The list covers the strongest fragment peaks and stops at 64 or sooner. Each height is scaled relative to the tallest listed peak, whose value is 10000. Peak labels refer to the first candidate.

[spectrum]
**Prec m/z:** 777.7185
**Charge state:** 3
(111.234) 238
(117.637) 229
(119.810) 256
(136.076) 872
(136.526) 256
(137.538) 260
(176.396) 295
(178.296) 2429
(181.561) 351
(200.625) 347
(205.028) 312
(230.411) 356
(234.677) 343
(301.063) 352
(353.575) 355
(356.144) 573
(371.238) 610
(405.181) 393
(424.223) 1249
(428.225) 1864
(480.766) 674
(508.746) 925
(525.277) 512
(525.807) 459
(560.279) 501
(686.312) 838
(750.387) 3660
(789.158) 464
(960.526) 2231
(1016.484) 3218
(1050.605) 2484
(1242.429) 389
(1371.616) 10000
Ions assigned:
ion	m/z
y12	1371.616
b7	750.387
y9	1016.484
b9	960.526
b4	428.225
b8(2+)	424.223
y9(2+)	508.746
y12(2+)	686.312
b9(2+)	480.766
PEE internal	356.144
b5	525.277
y5	560.279
ID: RVGDPPQPLPEEPMEVQGAER (prob. 90%)
Mods: none; Precursor error: +0.5 ppm; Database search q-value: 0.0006; Protein's organism: Homo sapiens; Precursor neutral mass: 2330.134 Da

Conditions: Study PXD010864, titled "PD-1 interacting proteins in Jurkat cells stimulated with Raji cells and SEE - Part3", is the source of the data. The specimen is from Homo sapiens. Conditions of this sample: strain: Jurkat T cells with Raji B cells; material: cell lysate; extract: Strep-Tactin affinity purification of PD-1 complexes. Digested with trypsin. Source instrument: Orbitrap Fusion Lumos. Fragments with a clear isotope pattern were recalculated as singly charged ions.